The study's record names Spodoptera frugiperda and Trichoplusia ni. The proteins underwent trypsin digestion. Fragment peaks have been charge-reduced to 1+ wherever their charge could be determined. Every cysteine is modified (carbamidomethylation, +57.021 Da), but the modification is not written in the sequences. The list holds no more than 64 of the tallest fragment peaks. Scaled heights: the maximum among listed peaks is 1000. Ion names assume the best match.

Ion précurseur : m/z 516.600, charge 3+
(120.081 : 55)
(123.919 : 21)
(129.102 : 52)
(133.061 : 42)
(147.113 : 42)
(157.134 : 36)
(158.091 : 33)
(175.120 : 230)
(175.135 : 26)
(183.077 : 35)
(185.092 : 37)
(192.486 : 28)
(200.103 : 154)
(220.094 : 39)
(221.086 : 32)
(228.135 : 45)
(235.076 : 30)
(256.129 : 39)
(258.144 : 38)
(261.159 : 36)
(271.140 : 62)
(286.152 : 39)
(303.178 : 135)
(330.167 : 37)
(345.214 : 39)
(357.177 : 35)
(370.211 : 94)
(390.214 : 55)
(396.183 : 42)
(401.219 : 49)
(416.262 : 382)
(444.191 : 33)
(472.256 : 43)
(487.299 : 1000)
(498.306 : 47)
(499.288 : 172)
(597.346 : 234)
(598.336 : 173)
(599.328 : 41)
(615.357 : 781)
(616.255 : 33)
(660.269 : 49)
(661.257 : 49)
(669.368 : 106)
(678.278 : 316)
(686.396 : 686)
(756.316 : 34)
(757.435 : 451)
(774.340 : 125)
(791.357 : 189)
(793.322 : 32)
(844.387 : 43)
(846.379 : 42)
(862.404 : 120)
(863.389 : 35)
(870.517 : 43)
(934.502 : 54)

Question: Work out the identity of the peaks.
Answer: y1 +R 175.120, y2 +Q 303.178, y3 +L 416.262, y4 +A 487.299, y5 +Q 615.357, y6 +A 686.396, y7 +A 757.435, y8 +L 870.517, b2 +LN 228.135, b6 678.278, b7 +L 791.357, b8 +A 862.404, y1-NH3 158.091, y2-NH3 286.152, y5-NH3 598.336, y6-NH3 669.368, b4-H2O 444.191, b6-H2O 660.269, b6-NH3 661.257, b7-NH3 774.340, b8-H2O 844.387, internal AQ 200.103, internal SM(ox) 235.076, internal AAQ 271.140, internal SEL 330.167

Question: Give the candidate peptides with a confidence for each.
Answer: LNSM(ox)SELAAQALQR - confident, 99%

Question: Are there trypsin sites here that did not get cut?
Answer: No site was missed.

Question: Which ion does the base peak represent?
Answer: The ion y4 gives the peak at m/z 487.299; it corresponds to the last 4 residues (ALQR), charge 1+.

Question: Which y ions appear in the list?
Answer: y1, y2, y3, y4, y5, y6, y7 and y8.